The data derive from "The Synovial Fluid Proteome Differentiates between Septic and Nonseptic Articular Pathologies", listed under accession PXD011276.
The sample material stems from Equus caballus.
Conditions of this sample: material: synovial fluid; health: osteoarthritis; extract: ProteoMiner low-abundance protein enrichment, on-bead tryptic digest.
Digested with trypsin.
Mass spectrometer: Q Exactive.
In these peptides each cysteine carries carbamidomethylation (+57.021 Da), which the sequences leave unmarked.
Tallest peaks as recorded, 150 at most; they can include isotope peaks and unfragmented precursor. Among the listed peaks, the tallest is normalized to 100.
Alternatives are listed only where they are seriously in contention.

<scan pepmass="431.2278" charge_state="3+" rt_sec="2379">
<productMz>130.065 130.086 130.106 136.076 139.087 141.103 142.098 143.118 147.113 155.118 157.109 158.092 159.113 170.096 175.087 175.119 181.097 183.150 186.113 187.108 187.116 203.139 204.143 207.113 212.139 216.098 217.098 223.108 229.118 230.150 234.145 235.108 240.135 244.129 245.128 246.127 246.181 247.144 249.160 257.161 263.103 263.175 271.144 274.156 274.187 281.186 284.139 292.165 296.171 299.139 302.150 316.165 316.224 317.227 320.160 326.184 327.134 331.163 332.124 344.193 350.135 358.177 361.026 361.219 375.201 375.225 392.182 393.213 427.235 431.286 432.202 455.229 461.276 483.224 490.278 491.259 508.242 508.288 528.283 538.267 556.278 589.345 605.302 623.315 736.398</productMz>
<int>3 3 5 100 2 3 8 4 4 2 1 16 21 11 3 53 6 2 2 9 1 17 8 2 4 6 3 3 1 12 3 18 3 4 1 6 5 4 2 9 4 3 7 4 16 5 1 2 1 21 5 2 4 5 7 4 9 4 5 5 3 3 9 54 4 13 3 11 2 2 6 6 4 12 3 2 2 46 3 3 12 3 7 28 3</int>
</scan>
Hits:
1) TKYYLDFSVR [99%]
Formula: C61H90N14O17
Theoretical neutral mass: 1290.6608 Da
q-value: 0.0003
Taxon: Equus caballus
Neutral mass: 1290.662 Da
Order taken from the database: T1-K2
Identified fragments: 175.119: y1, 274.187: y2, 361.219: y3, 508.288: y4, 623.315: y5, 736.398: y6, 230.150: b2, 393.213: b3, 556.278: b4, 157.109: y1-H2O, 158.092: y1-NH3, 257.161: y2-NH3, 344.193: y3-NH3, 490.278: y4-H2O, 491.259: y4-NH3, 605.302: y5-H2O, 212.139: b2-H2O, 375.201: b3-H2O, 538.267: b4-H2O, 528.283: a4, 159.113: internal SV-CO, 187.108: internal SV, 207.113: internal FS-CO, 217.098: internal FS-H2O, 229.118: internal LD, 235.108: internal FS, 263.103: internal DF, 292.165: internal KY, 299.139: internal YY-CO, 327.134: internal YY, 332.124: internal DFS-H2O, 350.135: internal DFS, 392.182: internal YLD, 455.229: internal KYY, 136.076: imm(Y)